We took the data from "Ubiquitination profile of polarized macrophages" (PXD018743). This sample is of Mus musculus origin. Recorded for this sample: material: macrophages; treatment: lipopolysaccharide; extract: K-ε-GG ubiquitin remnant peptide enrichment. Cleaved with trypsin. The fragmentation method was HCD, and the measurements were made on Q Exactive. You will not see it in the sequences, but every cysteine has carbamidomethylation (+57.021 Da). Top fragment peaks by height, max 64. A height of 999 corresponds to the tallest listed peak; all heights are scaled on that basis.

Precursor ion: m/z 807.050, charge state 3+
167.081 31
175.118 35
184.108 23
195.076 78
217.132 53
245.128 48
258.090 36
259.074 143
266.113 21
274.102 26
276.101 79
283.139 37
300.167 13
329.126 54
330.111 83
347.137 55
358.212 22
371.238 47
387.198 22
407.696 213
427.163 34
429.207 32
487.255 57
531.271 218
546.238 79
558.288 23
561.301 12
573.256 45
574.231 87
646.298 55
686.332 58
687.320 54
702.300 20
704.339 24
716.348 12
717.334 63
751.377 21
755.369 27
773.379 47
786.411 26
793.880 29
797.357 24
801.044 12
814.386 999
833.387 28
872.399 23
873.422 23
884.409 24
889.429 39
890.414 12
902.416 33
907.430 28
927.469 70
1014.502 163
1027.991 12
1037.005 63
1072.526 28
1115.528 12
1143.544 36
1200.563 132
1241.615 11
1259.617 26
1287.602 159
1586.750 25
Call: QM[+15.9949]APFLEGK[+114.0429]SGESLPADCPVR [0.99]
Elemental formula: C102H163N29O35S2; Theoretical neutral mass: 2418.1308 Da; Bond coverage: 16 of 20; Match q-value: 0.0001; Protein match: E3 ubiquitin-protein ligase RNF213 (Rnf213, E9Q555); Location: 569-589; Protein's organism: Mus musculus; Precursor neutral mass: 2418.128 Da; Residues whose order the peaks leave open: Q1-M2, P4-L6, P19-V20
Ions assigned: y1 at 175.118 | y3 at 371.238 | y4 at 531.271 | y5 at 646.298 | y6 at 717.334 | y7 at 814.386 | y7(2+) at 407.696 | y8 at 927.469 | y9 at 1014.502 | y10 at 1143.544 | y11 at 1200.563 | y12 at 1287.602 | y14 at 1586.750 | y14(2+) at 793.880 | y18(2+) at 1037.005 | y19(2+) at 1072.526 | b2 at 276.101 | b3 at 347.137 | b6 at 704.339 | b7 at 833.387 | b8 at 890.414 | y7-17 at 797.357 | y18-18(2+) at 1027.991 | b2-18 at 258.090 | b2-17 at 259.074 | b3-64 at 283.139 | b3-18 at 329.126 | b3-17 at 330.111 | b4-17 at 427.163 | b5-17 at 574.231 | b6-18 at 686.332 | b6-17 at 687.320 | b8-18 at 872.399 | b9-17 at 1115.528 | precursor-18(3+) at 801.044 | internal PF-28 at 217.132 | internal PF at 245.128 | internal SGE at 274.102 | internal GK[+114.0429] at 300.167 | internal PFL at 358.212 | internal GK[+114.0429]S at 387.198 | internal EGK[+114.0429] at 429.207 | internal PFLE at 487.255 | internal PFLEGK[+114.0429] at 786.411